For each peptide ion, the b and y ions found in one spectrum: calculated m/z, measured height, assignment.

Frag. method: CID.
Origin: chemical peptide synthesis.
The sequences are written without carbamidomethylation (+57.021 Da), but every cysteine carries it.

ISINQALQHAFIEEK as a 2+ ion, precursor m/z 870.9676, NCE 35
Mz: 276.155 i: 19 annotation: y2
Mz: 314.207 i: 7 annotation: b3
Mz: 405.198 i: 32 annotation: y3
Mz: 428.250 i: 5 annotation: b4
Mz: 501.256 i: 1 annotation: y8(2+)
Mz: 518.282 i: 44 annotation: y4
Mz: 538.796 i: 11 annotation: b10(2+)
Mz: 556.309 i: 13 annotation: b5
Mz: 557.798 i: 1 annotation: y9(2+)
Mz: 593.317 i: 10 annotation: y10(2+)
Mz: 612.330 i: 11 annotation: b11(2+)
Mz: 627.346 i: 12 annotation: b6
Mz: 657.346 i: 5 annotation: y11(2+)
Mz: 665.350 i: 70 annotation: y5
Mz: 668.872 i: 11 annotation: b12(2+)
Mz: 714.367 i: 53 annotation: y12(2+)
Mz: 733.394 i: 10 annotation: b13(2+)
Mz: 736.388 i: 85 annotation: y6
Mz: 740.430 i: 16 annotation: b7
Mz: 770.910 i: 100 annotation: y13(2+)
Mz: 797.915 i: 20 annotation: b14(2+)
Mz: 814.426 i: 58 annotation: y14(2+)
Mz: 873.446 i: 2 annotation: y7
Mz: 1001.505 i: 65 annotation: y8
Mz: 1005.548 i: 40 annotation: b9
Mz: 1076.585 i: 60 annotation: b10
Mz: 1114.589 i: 89 annotation: y9
Mz: 1185.626 i: 88 annotation: y10
Mz: 1223.653 i: 75 annotation: b11
Mz: 1313.685 i: 22 annotation: y11
Mz: 1336.737 i: 92 annotation: b12
Mz: 1427.728 i: 20 annotation: y12
Mz: 1465.780 i: 68 annotation: b13
Mz: 1540.812 i: 3 annotation: y13
Mz: 1594.822 i: 20 annotation: b14
Mz: 1627.844 i: 1 annotation: y14

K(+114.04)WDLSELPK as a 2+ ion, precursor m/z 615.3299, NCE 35
Mz: 244.166 i: 36 annotation: y2
Mz: 329.171 i: 1 annotation: b4(2+)
Mz: 343.708 i: 1 annotation: y6(2+)
Mz: 357.250 i: 16 annotation: y3
Mz: 372.687 i: 2 annotation: b5(2+)
Mz: 401.221 i: 10 annotation: y7(2+)
Mz: 429.224 i: 29 annotation: b2
Mz: 437.209 i: 3 annotation: b6(2+)
Mz: 486.292 i: 8 annotation: y4
Mz: 493.751 i: 3 annotation: b7(2+)
Mz: 542.277 i: 7 annotation: b8(2+)
Mz: 544.251 i: 17 annotation: b3
Mz: 573.324 i: 31 annotation: y5
Mz: 657.336 i: 14 annotation: b4
Mz: 686.408 i: 27 annotation: y6
Mz: 744.367 i: 9 annotation: b5
Mz: 801.435 i: 100 annotation: y7
Mz: 873.410 i: 16 annotation: b6
Mz: 986.494 i: 58 annotation: b7
Mz: 987.515 i: 34 annotation: y8
Mz: 1083.547 i: 8 annotation: b8

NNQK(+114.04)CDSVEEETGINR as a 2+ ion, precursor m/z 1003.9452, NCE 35
Mz: 289.162 i: 5 annotation: y2
Mz: 357.152 i: 3 annotation: b3
Mz: 402.246 i: 3 annotation: y3
Mz: 459.267 i: 22 annotation: y4
Mz: 530.727 i: 1 annotation: b8(2+)
Mz: 560.315 i: 34 annotation: y5
Mz: 599.290 i: 10 annotation: b4
Mz: 689.358 i: 29 annotation: y6
Mz: 759.320 i: 3 annotation: b5
Mz: 774.815 i: 2 annotation: b12(2+)
Mz: 818.400 i: 34 annotation: y7
Mz: 825.873 i: 11 annotation: y13(2+)
Mz: 874.347 i: 21 annotation: b6
Mz: 889.902 i: 8 annotation: y14(2+)
Mz: 947.443 i: 100 annotation: y8
Mz: 961.379 i: 5 annotation: b7
Mz: 1046.511 i: 15 annotation: y9
Mz: 1060.448 i: 17 annotation: b8
Mz: 1133.543 i: 42 annotation: y10
Mz: 1189.490 i: 11 annotation: b9
Mz: 1248.570 i: 24 annotation: y11
Mz: 1318.533 i: 12 annotation: b10
Mz: 1408.601 i: 47 annotation: y12
Mz: 1447.575 i: 13 annotation: b11
Mz: 1548.623 i: 10 annotation: b12
Mz: 1605.645 i: 2 annotation: b13
Mz: 1650.739 i: 13 annotation: y13
Mz: 1718.729 i: 12 annotation: b14
Mz: 1832.772 i: 4 annotation: b15

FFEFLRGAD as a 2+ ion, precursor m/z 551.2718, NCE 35
Mz: 262.103 i: 3 annotation: y3
Mz: 295.144 i: 37 annotation: b2
Mz: 404.203 i: 2 annotation: y7(2+)
Mz: 418.204 i: 19 annotation: y4
Mz: 420.724 i: 4 annotation: b6(2+)
Mz: 424.187 i: 18 annotation: b3
Mz: 449.235 i: 1 annotation: b7(2+)
Mz: 477.738 i: 8 annotation: y8(2+)
Mz: 484.753 i: 49 annotation: b8(2+)
Mz: 531.289 i: 19 annotation: y5
Mz: 571.255 i: 6 annotation: b4
Mz: 678.357 i: 48 annotation: y6
Mz: 684.339 i: 8 annotation: b5
Mz: 807.400 i: 100 annotation: y7
Mz: 840.440 i: 16 annotation: b6
Mz: 897.462 i: 3 annotation: b7
Mz: 954.468 i: 5 annotation: y8
Mz: 968.499 i: 9 annotation: b8

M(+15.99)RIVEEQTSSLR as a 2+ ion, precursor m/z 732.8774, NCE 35
Mz: 581.309 i: 33 annotation: y10(2+)
Mz: 645.339 i: 33 annotation: b5
Mz: 691.373 i: 100 annotation: y6
Mz: 820.416 i: 67 annotation: y7
Mz: 1161.611 i: 33 annotation: y10

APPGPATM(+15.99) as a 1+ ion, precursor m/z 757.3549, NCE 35
Mz: 323.171 i: 2 annotation: b4
Mz: 435.191 i: 4 annotation: y4
Mz: 491.261 i: 2 annotation: b6
Mz: 589.265 i: 100 annotation: y6
Mz: 592.309 i: 5 annotation: b7
Mz: 686.318 i: 2 annotation: y7

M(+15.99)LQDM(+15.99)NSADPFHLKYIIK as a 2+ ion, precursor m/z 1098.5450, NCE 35
Mz: 389.185 i: 1 annotation: b3
Mz: 504.212 i: 3 annotation: b4
Mz: 536.344 i: 6 annotation: y4
Mz: 651.248 i: 2 annotation: b5
Mz: 664.439 i: 3 annotation: y5
Mz: 765.291 i: 4 annotation: b6
Mz: 766.829 i: 1 annotation: b13(2+)
Mz: 777.523 i: 4 annotation: y6
Mz: 846.943 i: 13 annotation: y14(2+)
Mz: 852.323 i: 3 annotation: b7
Mz: 904.456 i: 5 annotation: y15(2+)
Mz: 912.408 i: 5 annotation: b15(2+)
Mz: 914.582 i: 5 annotation: y7
Mz: 923.360 i: 3 annotation: b8
Mz: 968.950 i: 13 annotation: b16(2+)
Mz: 1025.027 i: 2 annotation: y17(2+)
Mz: 1025.492 i: 28 annotation: b17(2+)
Mz: 1038.387 i: 48 annotation: b9
Mz: 1061.651 i: 2 annotation: y8
Mz: 1158.703 i: 100 annotation: y9
Mz: 1273.730 i: 6 annotation: y10
Mz: 1282.508 i: 1 annotation: b11
Mz: 1344.767 i: 3 annotation: y11
Mz: 1419.567 i: 2 annotation: b12
Mz: 1431.799 i: 4 annotation: y12
Mz: 1532.651 i: 4 annotation: b13
Mz: 1545.842 i: 2 annotation: y13
Mz: 1660.746 i: 4 annotation: b14
Mz: 1692.878 i: 3 annotation: y14

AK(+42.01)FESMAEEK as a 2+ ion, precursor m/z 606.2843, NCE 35
Mz: 242.150 i: 24 annotation: b2
Mz: 276.155 i: 4 annotation: y2
Mz: 389.218 i: 14 annotation: b3
Mz: 405.198 i: 4 annotation: y3
Mz: 476.235 i: 7 annotation: y4
Mz: 518.261 i: 6 annotation: b4
Mz: 570.766 i: 9 annotation: y9(2+)
Mz: 694.308 i: 15 annotation: y6
Mz: 736.333 i: 3 annotation: b6
Mz: 807.371 i: 4 annotation: b7
Mz: 823.350 i: 27 annotation: y7
Mz: 936.413 i: 6 annotation: b8
Mz: 970.419 i: 100 annotation: y8
Mz: 1065.456 i: 5 annotation: b9

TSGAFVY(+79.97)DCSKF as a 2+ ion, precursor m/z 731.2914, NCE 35
Mz: 294.181 i: 6 annotation: y2
Mz: 317.146 i: 10 annotation: b4
Mz: 381.213 i: 4 annotation: y3
Mz: 450.154 i: 5 annotation: y6(2+)
Mz: 464.214 i: 17 annotation: b5
Mz: 499.688 i: 8 annotation: y7(2+)
Mz: 541.244 i: 12 annotation: y4
Mz: 563.282 i: 39 annotation: b6
Mz: 573.222 i: 12 annotation: y8(2+)
Mz: 608.741 i: 9 annotation: y9(2+)
Mz: 637.252 i: 14 annotation: y10(2+)
Mz: 648.752 i: 24 annotation: b11(2+)
Mz: 656.271 i: 34 annotation: y5
Mz: 680.768 i: 11 annotation: y11(2+)
Mz: 806.312 i: 10 annotation: b7
Mz: 899.300 i: 100 annotation: y6
Mz: 921.339 i: 9 annotation: b8
Mz: 998.369 i: 60 annotation: y7
Mz: 1081.370 i: 8 annotation: b9
Mz: 1145.437 i: 67 annotation: y8
Mz: 1168.402 i: 17 annotation: b10
Mz: 1216.474 i: 5 annotation: y9
Mz: 1273.496 i: 12 annotation: y10
Mz: 1296.497 i: 3 annotation: b11

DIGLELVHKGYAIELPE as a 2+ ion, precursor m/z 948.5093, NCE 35
Mz: 286.140 i: 2 annotation: b3
Mz: 358.197 i: 5 annotation: y3
Mz: 399.224 i: 3 annotation: b4
Mz: 487.240 i: 1 annotation: y4
Mz: 510.274 i: 2 annotation: y9(2+)
Mz: 528.266 i: 5 annotation: b5
Mz: 600.324 i: 1 annotation: y5
Mz: 613.332 i: 2 annotation: b11(2+)
Mz: 641.350 i: 9 annotation: b6
Mz: 648.851 i: 2 annotation: b12(2+)
Mz: 671.361 i: 2 annotation: y6
Mz: 705.393 i: 5 annotation: b13(2+)
Mz: 740.419 i: 11 annotation: b7
Mz: 749.401 i: 1 annotation: y13(2+)
Mz: 769.914 i: 49 annotation: b14(2+)
Mz: 826.456 i: 100 annotation: b15(2+)
Mz: 834.424 i: 2 annotation: y7
Mz: 874.983 i: 6 annotation: b16(2+)
Mz: 877.478 i: 9 annotation: b8
Mz: 891.446 i: 11 annotation: y8
Mz: 1005.573 i: 8 annotation: b9
Mz: 1019.541 i: 6 annotation: y9
Mz: 1062.594 i: 3 annotation: b10
Mz: 1156.600 i: 13 annotation: y10
Mz: 1225.658 i: 10 annotation: b11
Mz: 1255.668 i: 5 annotation: y11
Mz: 1296.695 i: 8 annotation: b12
Mz: 1368.752 i: 3 annotation: y12
Mz: 1409.779 i: 17 annotation: b13
Mz: 1497.795 i: 1 annotation: y13
Mz: 1538.821 i: 11 annotation: b14
Mz: 1651.905 i: 33 annotation: b15

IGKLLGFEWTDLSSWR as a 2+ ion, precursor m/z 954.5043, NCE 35
Mz: 299.208 i: 4 annotation: b3
Mz: 361.198 i: 2 annotation: y2
Mz: 412.292 i: 19 annotation: b4
Mz: 448.230 i: 7 annotation: y3
Mz: 525.376 i: 44 annotation: b5
Mz: 535.262 i: 13 annotation: y4
Mz: 582.397 i: 10 annotation: b6
Mz: 648.346 i: 41 annotation: y5
Mz: 663.809 i: 16 annotation: y10(2+)
Mz: 729.466 i: 22 annotation: b7
Mz: 730.893 i: 10 annotation: b13(2+)
Mz: 748.862 i: 1 annotation: y12(2+)
Mz: 763.373 i: 19 annotation: y6
Mz: 805.404 i: 3 annotation: y13(2+)
Mz: 858.508 i: 22 annotation: b8
Mz: 864.421 i: 27 annotation: y7
Mz: 867.448 i: 2 annotation: b15(2+)
Mz: 869.452 i: 31 annotation: y14(2+)
Mz: 897.962 i: 22 annotation: y15(2+)
Mz: 1044.588 i: 13 annotation: b9
Mz: 1050.500 i: 45 annotation: y8
Mz: 1145.635 i: 9 annotation: b10
Mz: 1179.543 i: 43 annotation: y9
Mz: 1260.662 i: 28 annotation: b11
Mz: 1326.611 i: 31 annotation: y10
Mz: 1373.746 i: 11 annotation: b12
Mz: 1383.633 i: 100 annotation: y11
Mz: 1460.778 i: 6 annotation: b13
Mz: 1496.717 i: 43 annotation: y12
Mz: 1547.810 i: 2 annotation: b14
Mz: 1609.801 i: 19 annotation: y13
Mz: 1733.890 i: 2 annotation: b15

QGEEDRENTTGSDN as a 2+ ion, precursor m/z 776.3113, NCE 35
Mz: 248.088 i: 13 annotation: y2
Mz: 315.130 i: 10 annotation: b3
Mz: 335.120 i: 15 annotation: y3
Mz: 392.141 i: 53 annotation: y4
Mz: 444.173 i: 11 annotation: b4
Mz: 493.189 i: 58 annotation: y5
Mz: 554.729 i: 4 annotation: y10(2+)
Mz: 559.199 i: 23 annotation: b5
Mz: 580.744 i: 29 annotation: b10(2+)
Mz: 594.237 i: 52 annotation: y6
Mz: 683.771 i: 23 annotation: y12(2+)
Mz: 708.279 i: 17 annotation: y7
Mz: 710.285 i: 100 annotation: b13(2+)
Mz: 715.301 i: 37 annotation: b6
Mz: 844.343 i: 16 annotation: b7
Mz: 958.386 i: 29 annotation: b8
Mz: 993.423 i: 23 annotation: y9
Mz: 1059.434 i: 42 annotation: b9
Mz: 1108.450 i: 16 annotation: y10
Mz: 1160.481 i: 21 annotation: b10
Mz: 1217.503 i: 5 annotation: b11
Mz: 1237.493 i: 7 annotation: y11
Mz: 1304.535 i: 8 annotation: b12
Mz: 1423.557 i: 9 annotation: y13

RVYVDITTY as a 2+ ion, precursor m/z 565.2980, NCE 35
Mz: 182.081 i: 39 annotation: y1
Mz: 283.129 i: 61 annotation: y2
Mz: 384.177 i: 39 annotation: y3
Mz: 419.240 i: 5 annotation: b3
Mz: 424.237 i: 5 annotation: b7(2+)
Mz: 474.761 i: 32 annotation: b8(2+)
Mz: 497.261 i: 5 annotation: y4
Mz: 518.309 i: 14 annotation: b4
Mz: 612.288 i: 9 annotation: y5
Mz: 633.336 i: 14 annotation: b5
Mz: 746.420 i: 73 annotation: b6
Mz: 847.467 i: 80 annotation: b7
Mz: 948.515 i: 100 annotation: b8